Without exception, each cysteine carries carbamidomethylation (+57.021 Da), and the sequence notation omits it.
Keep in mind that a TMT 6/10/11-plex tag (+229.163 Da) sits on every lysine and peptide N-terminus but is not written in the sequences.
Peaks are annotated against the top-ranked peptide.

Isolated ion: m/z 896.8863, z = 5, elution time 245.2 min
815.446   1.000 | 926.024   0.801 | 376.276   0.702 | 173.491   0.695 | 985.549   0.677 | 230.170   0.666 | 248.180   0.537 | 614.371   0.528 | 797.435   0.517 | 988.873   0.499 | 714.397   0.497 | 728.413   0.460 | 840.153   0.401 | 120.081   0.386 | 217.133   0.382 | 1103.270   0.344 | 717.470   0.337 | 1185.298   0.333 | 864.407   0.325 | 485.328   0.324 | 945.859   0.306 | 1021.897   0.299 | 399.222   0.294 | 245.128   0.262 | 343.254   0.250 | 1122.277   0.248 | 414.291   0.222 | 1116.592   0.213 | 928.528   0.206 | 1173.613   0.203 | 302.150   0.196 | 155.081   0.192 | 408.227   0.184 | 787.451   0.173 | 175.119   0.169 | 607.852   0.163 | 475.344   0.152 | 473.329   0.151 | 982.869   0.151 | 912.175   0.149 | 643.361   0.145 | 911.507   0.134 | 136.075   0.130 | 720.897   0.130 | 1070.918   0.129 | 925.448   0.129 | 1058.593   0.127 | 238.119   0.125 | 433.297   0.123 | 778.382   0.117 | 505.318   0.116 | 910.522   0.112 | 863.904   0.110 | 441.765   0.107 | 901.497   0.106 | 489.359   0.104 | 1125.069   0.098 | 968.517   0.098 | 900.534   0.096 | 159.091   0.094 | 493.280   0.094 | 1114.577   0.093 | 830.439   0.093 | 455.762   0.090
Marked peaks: y1 +K = 376.28, y2 +V = 475.34, y4 +LE = 717.47, y7 +PED = 1058.59, y8²⁺ +R = 607.85, y10²⁺ +PE = 720.90, y14²⁺ = 926.02, y20³⁺ = 840.15, y22³⁺ +TD = 912.18, y23³⁺ +T = 945.86, y24³⁺ +E = 988.87, y25³⁺ +V = 1021.90, y26³⁺ +F = 1070.92, y27³⁺ +P = 1103.27, y28³⁺ +G = 1122.28, b1 +I = 343.25, b2 +A = 414.29, b3 +A = 485.33, b4 +E = 614.37, b5 +N = 728.41, b6 +S = 815.45, b7 +I = 928.53, b8 +G = 985.55, b9 +M = 1116.59, b10 +G = 1173.61, b6-H2O = 797.44, b7-H2O = 910.52, b7-NH3 = 911.51, b8-NH3 = 968.52, a6 = 787.45, a7 = 900.53, int. GP = 155.08, int. PF-CO = 217.13, int. PF = 245.13, int. GPF = 302.15, int. DALV = 399.22, immonium F = 120.08, intact tag = 230.17
Ranked matches:
- IAAENSIGMGPFVETTDALVIRDPITVPERPEDLEVK, high
Molecular formula: C193[13C]8H329N47[15N]2O63S | Theoretical neutral mass: 4479.3977 Da | Bonds covered: 23 of 36 | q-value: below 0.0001 | Precursor neutral mass: 4479.395 Da | Order not shown by the fragments: T16-D17, A18-D23, P24-V27, P28-E29, P31-D33, L34-E35

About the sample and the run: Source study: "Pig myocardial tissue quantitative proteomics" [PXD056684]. organism=Sus scrofa domesticus. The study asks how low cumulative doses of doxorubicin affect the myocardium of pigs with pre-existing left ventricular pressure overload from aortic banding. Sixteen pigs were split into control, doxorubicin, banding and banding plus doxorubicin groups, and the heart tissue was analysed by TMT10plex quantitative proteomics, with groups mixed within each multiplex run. Sample details: strain: Large White; material: myocardial tissue. Digestion protease: trypsin. Fragmentation was carried out by HCD, with Orbitrap Fusion as the instrument.